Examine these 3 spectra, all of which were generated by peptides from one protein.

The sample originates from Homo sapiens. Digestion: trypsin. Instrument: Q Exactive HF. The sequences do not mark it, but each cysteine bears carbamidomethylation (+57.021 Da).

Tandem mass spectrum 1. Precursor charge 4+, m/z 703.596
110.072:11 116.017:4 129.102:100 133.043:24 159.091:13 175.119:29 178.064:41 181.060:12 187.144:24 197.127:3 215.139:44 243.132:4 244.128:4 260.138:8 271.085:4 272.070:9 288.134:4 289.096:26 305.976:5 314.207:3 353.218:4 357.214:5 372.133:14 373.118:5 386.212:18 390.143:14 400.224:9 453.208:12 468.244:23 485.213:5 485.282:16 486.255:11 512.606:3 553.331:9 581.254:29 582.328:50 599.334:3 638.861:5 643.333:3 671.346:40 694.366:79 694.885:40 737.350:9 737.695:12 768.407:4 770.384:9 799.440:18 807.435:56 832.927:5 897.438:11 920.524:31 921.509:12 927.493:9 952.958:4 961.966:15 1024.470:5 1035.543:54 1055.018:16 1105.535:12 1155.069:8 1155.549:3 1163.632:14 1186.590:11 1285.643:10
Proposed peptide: CQTIVTWEEEHLVCVQKGEVPNR
Probability correct: 99%
Peak identities: 175.119: y1; 386.212: y3; 485.282: y4; 671.346: y6; 799.440: y7; 400.224: y7(2+); 927.493: y8; 1186.590: y10; 643.333: y11(2+); 768.407: y13(2+); 512.606: y13(3+); 832.927: y14(2+); 897.438: y15(2+); 961.966: y16(2+); 1055.018: y17(2+); 1105.535: y18(2+); 737.350: y18(3+); 1155.069: y19(2+); 770.384: y19(3+); 289.096: b2; 390.143: b3; 952.958: y16-H2O(2+); 271.085: b2-H2O; 272.070: b2-NH3; 372.133: b3-H2O; 373.118: b3-NH3; 485.213: b4-H2O; 133.043: a1; 314.207: internal-TIV; 110.072: H immonium; 159.091: W immonium

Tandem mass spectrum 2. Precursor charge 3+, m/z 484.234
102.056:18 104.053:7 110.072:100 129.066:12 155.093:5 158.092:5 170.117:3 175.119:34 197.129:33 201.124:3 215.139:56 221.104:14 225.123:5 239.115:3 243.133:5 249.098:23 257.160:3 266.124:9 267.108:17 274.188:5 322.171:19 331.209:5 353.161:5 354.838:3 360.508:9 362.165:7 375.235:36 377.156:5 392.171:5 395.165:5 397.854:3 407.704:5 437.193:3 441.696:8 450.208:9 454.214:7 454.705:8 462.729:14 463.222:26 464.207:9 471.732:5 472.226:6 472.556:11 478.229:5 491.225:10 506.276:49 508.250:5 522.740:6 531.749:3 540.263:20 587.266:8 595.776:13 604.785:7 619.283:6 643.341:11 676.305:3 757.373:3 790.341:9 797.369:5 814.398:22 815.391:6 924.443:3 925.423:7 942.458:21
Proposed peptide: EIEHQGNHMTVR
Probability correct: 99%
Peak identities: 175.119: y1; 274.188: y2; 375.235: y3; 506.276: y4; 322.171: y5(2+); 757.373: y6; 814.398: y7; 407.704: y7(2+); 942.458: y8; 471.732: y8(2+); 540.263: y9(2+); 360.508: y9(3+); 604.785: y10(2+); 243.133: b2; 158.092: y1-NH3; 257.160: y2-NH3; 797.369: y7-NH3; 924.443: y8-H2O; 925.423: y8-NH3; 462.729: y8-H2O(2+); 463.222: y8-NH3(2+); 531.749: y9-NH3(2+); 595.776: y10-H2O(2+); 225.123: b2-H2O; 491.225: b4-H2O; 619.283: b5-H2O; 676.305: b6-H2O; 790.341: b7-H2O; 464.207: b8-H2O(2+); 102.056: a1; 215.139: a2; 478.229: precursor-H2O(3+); 201.124: internal-TV; 239.115: internal-EH-CO; 249.098: internal-EH-H2O; 266.124: internal-HQ; 267.108: internal-EH; 377.156: internal-EHQ-H2O; 395.165: internal-EHQ; 437.193: internal-HQGN; 508.250: internal-IEHQ; 104.053: M immonium; 110.072: H immonium

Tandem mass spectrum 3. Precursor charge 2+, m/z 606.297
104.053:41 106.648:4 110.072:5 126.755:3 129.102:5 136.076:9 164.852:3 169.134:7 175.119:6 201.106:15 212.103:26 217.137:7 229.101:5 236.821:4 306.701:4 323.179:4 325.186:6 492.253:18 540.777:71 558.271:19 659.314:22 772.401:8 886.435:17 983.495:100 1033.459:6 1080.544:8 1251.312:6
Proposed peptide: MPPNLTGYYR
Probability correct: 99%
Peak identities: 175.119: y1; 558.271: y4; 659.314: y5; 772.401: y6; 886.435: y7; 983.495: y8; 492.253: y8(2+); 1080.544: y9; 540.777: y9(2+); 229.101: b2; 201.106: a2; 212.103: internal-PN; 325.186: internal-PNL; 104.053: M immonium; 136.076: Y immonium

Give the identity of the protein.
Retinol-binding protein 5 (RBP5, P82980).

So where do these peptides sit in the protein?
MPPNLTGYYR (1-10), EIEHQGNHMTVR (42-53), CQTIVTWEEEHLVCVQKGEVPNR (83-105).

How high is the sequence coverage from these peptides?
Residue count: 45 covered of 135 total (33%).